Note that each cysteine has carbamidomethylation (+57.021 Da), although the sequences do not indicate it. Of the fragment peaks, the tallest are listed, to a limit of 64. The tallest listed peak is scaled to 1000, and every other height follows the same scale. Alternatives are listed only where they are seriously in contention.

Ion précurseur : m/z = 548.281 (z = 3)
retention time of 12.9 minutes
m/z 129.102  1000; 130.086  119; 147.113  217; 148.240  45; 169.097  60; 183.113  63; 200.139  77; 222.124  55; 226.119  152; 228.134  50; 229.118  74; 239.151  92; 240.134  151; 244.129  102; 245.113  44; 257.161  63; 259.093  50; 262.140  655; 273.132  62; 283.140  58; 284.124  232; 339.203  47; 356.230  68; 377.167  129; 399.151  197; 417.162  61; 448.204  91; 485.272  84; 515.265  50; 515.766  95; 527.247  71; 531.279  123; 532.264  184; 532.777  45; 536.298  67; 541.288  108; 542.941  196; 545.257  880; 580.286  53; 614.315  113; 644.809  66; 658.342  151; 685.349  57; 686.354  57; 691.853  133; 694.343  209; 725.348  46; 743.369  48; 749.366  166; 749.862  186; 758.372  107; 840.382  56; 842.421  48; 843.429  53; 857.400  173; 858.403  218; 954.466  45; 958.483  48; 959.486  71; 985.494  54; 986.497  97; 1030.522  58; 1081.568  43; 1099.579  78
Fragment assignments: 129.102 y1-H2O, 545.257 y5, 262.140 y2, 284.124 PAD internal, 147.113 y1, 399.151 PADD internal, 857.400 b8, 658.342 y6, 240.134 b2-NH3, 377.167 y3, 130.086 y1-NH3, 614.315 b5, 244.129 y2-H2O, 239.151 b2-H2O, 448.204 y4, 485.272 b4, 200.139 QV-CO internal, 229.118 VE internal, 527.247 y5-H2O, 356.230 b3, 257.161 b2, 273.132 y5++, 169.097 PA internal, 685.349 b6, 840.382 b8-NH3, 985.494 b9, 259.093 EE internal, 228.134 QV internal, 515.265 y10++, 958.483 y9, 339.203 b3-NH3, 725.348 b7-NH3, 245.113 y2-NH3
Match: KQVEEAGDKLPADDK
Probability correct: 99%
Modifications: none
Chemical formula: C69H115N19O27
Monoisotopic mass: 1641.8210 Da
Bond coverage: 12 of 14

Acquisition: Digestion protease: trypsin. Spectra from Orbitrap Eclipse.